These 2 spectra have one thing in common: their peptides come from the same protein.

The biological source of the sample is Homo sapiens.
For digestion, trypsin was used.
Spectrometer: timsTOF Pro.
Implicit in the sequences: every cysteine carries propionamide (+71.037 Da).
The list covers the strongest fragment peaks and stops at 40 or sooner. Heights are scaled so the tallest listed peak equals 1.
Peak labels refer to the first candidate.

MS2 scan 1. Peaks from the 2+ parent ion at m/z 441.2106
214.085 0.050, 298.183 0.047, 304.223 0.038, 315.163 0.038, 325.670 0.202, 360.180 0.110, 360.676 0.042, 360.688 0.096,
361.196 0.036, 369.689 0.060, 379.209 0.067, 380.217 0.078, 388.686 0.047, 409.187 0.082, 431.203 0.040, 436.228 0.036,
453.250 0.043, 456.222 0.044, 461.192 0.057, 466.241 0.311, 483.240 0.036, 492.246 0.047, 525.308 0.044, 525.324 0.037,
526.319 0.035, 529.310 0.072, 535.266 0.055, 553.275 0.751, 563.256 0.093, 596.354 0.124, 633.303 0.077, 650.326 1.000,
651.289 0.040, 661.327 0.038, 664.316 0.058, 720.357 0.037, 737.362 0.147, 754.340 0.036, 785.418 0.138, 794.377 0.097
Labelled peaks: y3 +GFR = 379.21 | y4 +S = 466.24 | y5 +S = 553.28 | y6 +P = 650.33 | y6++ = 325.67 | y7 +S = 737.36 | y8 +G = 794.38 | y3-H2O = 361.20 | y5-H2O = 535.27 | y6-NH3 = 633.30 | y7-H2O++ = 360.18 | y7-NH3++ = 360.68 | y8-H2O++ = 388.69 | b3-H2O = 214.09
Rank 1: SGSPSSGFR, secure, 99%

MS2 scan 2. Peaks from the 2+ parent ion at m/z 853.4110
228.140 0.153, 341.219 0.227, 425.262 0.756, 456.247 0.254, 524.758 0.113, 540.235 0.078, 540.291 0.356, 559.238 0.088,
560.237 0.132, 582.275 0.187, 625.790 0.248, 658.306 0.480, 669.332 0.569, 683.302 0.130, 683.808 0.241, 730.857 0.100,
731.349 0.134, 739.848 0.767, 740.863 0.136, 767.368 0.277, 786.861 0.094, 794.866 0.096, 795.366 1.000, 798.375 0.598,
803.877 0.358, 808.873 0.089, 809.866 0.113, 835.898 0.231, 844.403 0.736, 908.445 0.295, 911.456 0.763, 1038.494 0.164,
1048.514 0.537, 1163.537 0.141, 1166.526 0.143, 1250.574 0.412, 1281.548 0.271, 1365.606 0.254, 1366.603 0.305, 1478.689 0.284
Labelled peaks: y3 +IHR = 425.26 | y4 +D = 540.29 | y5 +E = 669.33 | y6 +E = 798.38 | y7 +L = 911.46 | y8 +H = 1048.51 | y8++ = 524.76 | y9 +D = 1163.54 | y9++ = 582.28 | y10 +S = 1250.57 | y10++ = 625.79 | y11 +D = 1365.61 | y11++ = 683.30 | y12 +L = 1478.69 | y12++ = 739.85 | y13++ +Q = 803.88 | b3 +VQL = 341.22 | b4 +D = 456.25 | b6 +SD = 658.31 | b7 +H = 795.37 | b8 +L = 908.45 | b10 +EE = 1166.53 | b11 +D = 1281.55 | y13-H2O++ = 794.87 | a7 = 767.37 | p-H2O++ = 844.40 | y11 13C = 1366.60
Rank 1: VQLDSDHLEEDIHR, secure, 99%

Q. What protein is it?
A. Neurofilament medium polypeptide (NEFM, P07197).

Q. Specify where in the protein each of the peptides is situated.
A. SGSPSSGFR (28-36), VQLDSDHLEEDIHR (171-184).

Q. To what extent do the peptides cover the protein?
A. 23 of 916 residues (3%).